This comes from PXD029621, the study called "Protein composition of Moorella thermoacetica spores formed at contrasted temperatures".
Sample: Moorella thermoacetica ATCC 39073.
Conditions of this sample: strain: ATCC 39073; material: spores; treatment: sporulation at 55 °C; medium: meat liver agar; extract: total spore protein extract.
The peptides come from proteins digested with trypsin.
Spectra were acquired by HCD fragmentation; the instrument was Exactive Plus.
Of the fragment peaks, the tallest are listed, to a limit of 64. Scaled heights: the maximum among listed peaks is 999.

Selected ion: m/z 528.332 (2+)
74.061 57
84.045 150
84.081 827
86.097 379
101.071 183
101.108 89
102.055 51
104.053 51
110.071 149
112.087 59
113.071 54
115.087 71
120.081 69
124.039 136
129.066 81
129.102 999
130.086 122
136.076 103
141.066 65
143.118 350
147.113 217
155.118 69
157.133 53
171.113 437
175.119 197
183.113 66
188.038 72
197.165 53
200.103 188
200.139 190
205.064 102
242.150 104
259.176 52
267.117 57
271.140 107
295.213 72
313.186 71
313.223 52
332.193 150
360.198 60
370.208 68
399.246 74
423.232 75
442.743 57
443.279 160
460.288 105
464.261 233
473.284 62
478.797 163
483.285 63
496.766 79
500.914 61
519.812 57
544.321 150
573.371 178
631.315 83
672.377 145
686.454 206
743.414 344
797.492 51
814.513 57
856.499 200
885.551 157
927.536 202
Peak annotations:
147.113  y1
332.193  y3
460.288  y4
573.371  y5
686.454  y6
814.513  y7
885.551  y8
443.279  y8++
478.797  y9++
171.113  b2
242.150  b3
370.208  b4
129.102  y1-H2O
130.086  y1-NH3
797.492  y7-NH3
399.246  y7-NH3++
143.118  a2
271.140  internal AAQ
313.186  internal AQI
84.045  imm. Q-NH3
84.081  imm. K-NH3
86.097  imm. L/I
101.071  imm. Q
101.108  imm. K
Best hit: VAAQILKGQK (prob. 99%)
Modifications: none | Calculated monoisotopic mass: 1054.6499 Da | Backbone bonds with an ion: 8 of 9 | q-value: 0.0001 | Precursor neutral mass: 1054.649 Da | Stretches of unproven order: G8-Q9
Another precursor seems to contribute: KAIAQAIANR (2+), giving y1 175.119, b2 200.139, b3 313.223, y3 360.198, y4 473.284, y5 544.321, y6 672.377, y7 743.414, y8 856.499, y9 927.536